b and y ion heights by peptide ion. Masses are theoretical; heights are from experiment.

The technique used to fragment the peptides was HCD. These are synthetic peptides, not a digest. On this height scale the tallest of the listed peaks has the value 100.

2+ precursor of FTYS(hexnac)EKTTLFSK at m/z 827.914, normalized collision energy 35
953.530 -- 34 (y8)
824.488 -- 65 (y7)
696.393 -- 98 (y6)
595.345 -- 49 (y5)
494.297 -- 21 (y4)
412.187 -- 8 (b3)
381.213 -- 69 (y3)
249.123 -- 74 (b2)
234.145 -- 100 (y2)
147.113 -- 46 (y1)

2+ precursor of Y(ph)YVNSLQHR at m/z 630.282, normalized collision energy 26
853.464 -- 39 (y7)
820.328 -- 7 (b6)
754.395 -- 100 (y6)
640.353 -- 47 (y5)
553.320 -- 27 (y4)
508.767 -- 21 (y8^2)
506.169 -- 10 (b3)
440.236 -- 23 (y3)
427.236 -- 55 (y7^2)
407.100 -- 55 (b2)
377.701 -- 5 (y6^2)
312.178 -- 33 (y2)
175.119 -- 33 (y1)

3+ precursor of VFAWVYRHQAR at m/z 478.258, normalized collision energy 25
667.349 -- 44 (y10^2)
594.309 -- 63 (b9^2)
593.815 -- 100 (y9^2)
558.297 -- 21 (y8^2)
465.257 -- 7 (y7^2)
415.723 -- 3 (y6^2)
318.181 -- 2 (b3)
247.144 -- 11 (b2)
175.119 -- 1 (y1)

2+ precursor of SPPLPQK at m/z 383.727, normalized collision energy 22
679.414 -- 1 (y6)
582.361 -- 100 (y5)
485.308 -- 4 (y4)
395.229 -- 2 (b4)
372.224 -- 31 (y3)
340.211 -- 33 (y6^2)
291.684 -- 9 (y5^2)
282.145 -- 2 (b3)
185.092 -- 36 (b2)
147.113 -- 2 (y1)

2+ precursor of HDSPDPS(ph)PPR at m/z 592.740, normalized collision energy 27
1047.414 -- 14 (y9)
932.387 -- 16 (y8)
845.355 -- 10 (y7)
633.276 -- 60 (y5)
552.205 -- 100 (b5)
369.224 -- 52 (y3)
340.125 -- 24 (b3)
253.093 -- 52 (b2)
175.119 -- 20 (y1)

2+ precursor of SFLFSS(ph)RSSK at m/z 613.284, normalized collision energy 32
991.461 -- 11 (y8)
878.377 -- 23 (y7)
731.308 -- 18 (y6)
644.276 -- 4 (y5)
496.234 -- 2 (y8^2)
495.260 -- 3 (b4)
348.192 -- 36 (b3)
235.108 -- 100 (b2)
147.113 -- 8 (y1)

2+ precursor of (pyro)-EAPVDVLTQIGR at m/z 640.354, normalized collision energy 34
1000.579 -- 8 (y9)
901.510 -- 51 (y8)
786.483 -- 29 (y7)
706.377 -- 2 (b7)
687.415 -- 100 (y6)
593.293 -- 16 (b6)
574.331 -- 62 (y5)
549.319 -- 9 (y10^2)
494.225 -- 56 (b5)
473.283 -- 19 (y4)
379.198 -- 11 (b4)
345.224 -- 18 (y3)
280.129 -- 22 (b3)
232.140 -- 27 (y2)
175.119 -- 7 (y1)

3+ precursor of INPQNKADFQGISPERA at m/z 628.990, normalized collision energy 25
1190.580 -- 1 (y11)
1028.516 -- 1 (b9)
1004.516 -- 1 (y9)
886.440 -- 3 (y16^2)
881.448 -- 1 (b8)
857.448 -- 2 (y8)
829.418 -- 100 (y15^2)
820.407 -- 2 (b15^2)
780.892 -- 3 (y14^2)
729.389 -- 26 (y7)
716.863 -- 7 (y13^2)
672.367 -- 6 (y6)
607.302 -- 6 (b11^2)
578.791 -- 3 (b10^2)
559.283 -- 40 (y5)
502.762 -- 1 (y9^2)
472.251 -- 18 (y4)
429.227 -- 2 (y8^2)
280.145 -- 3 (y5^2)
246.156 -- 1 (y2)
236.629 -- 2 (y4^2)
228.134 -- 45 (b2)

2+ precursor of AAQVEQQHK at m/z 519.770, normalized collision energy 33
896.458 -- 23 (y7)
768.400 -- 100 (y6)
669.331 -- 73 (y5)
540.289 -- 19 (y4)
484.251 -- 18 (y8^2)
448.733 -- 14 (y7^2)
412.230 -- 7 (y3)
370.208 -- 8 (b4)
284.172 -- 33 (y2)
271.140 -- 65 (b3)
147.113 -- 35 (y1)
143.081 -- 40 (b2)

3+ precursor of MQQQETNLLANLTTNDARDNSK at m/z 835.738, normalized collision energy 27
1532.766 -- 9 (y14)
1419.682 -- 28 (y13)
1348.645 -- 19 (y12)
1234.602 -- 13 (y11)
1187.583 -- 6 (y21^2)
1180.051 -- 6 (b21^2)
1123.554 -- 96 (y20^2)
1121.518 -- 35 (y10)
1059.525 -- 68 (y19^2)
1020.470 -- 20 (y9)
995.495 -- 83 (y18^2)
973.441 -- 8 (b8)
930.974 -- 74 (y17^2)
919.423 -- 10 (y8)
880.450 -- 38 (y16^2)
860.357 -- 4 (b7)
823.429 -- 25 (y15^2)
805.380 -- 8 (y7)
766.887 -- 44 (y14^2)
746.314 -- 3 (b6)
710.345 -- 47 (y13^2)
690.353 -- 19 (y6)
674.826 -- 18 (y12^2)
645.266 -- 8 (b5)
619.316 -- 3 (y5)
617.805 -- 7 (y11^2)
561.263 -- 10 (y10^2)
516.224 -- 10 (b4)
510.739 -- 5 (y9^2)
463.215 -- 4 (y4)
460.215 -- 3 (y8^2)
388.165 -- 31 (b3)
348.188 -- 11 (y3)
345.680 -- 4 (y6^2)
260.106 -- 100 (b2)
234.145 -- 5 (y2)
232.111 -- 6 (y4^2)
147.113 -- 5 (y1)

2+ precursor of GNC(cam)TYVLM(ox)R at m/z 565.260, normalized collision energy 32
958.448 -- 25 (y7)
798.418 -- 64 (y6)
697.370 -- 100 (y5)
534.307 -- 69 (y4)
479.728 -- 11 (y7^2)
435.238 -- 64 (y3)
349.189 -- 3 (y5^2)
332.102 -- 28 (b3)
322.154 -- 22 (y2)
175.119 -- 28 (y1)
172.072 -- 36 (b2)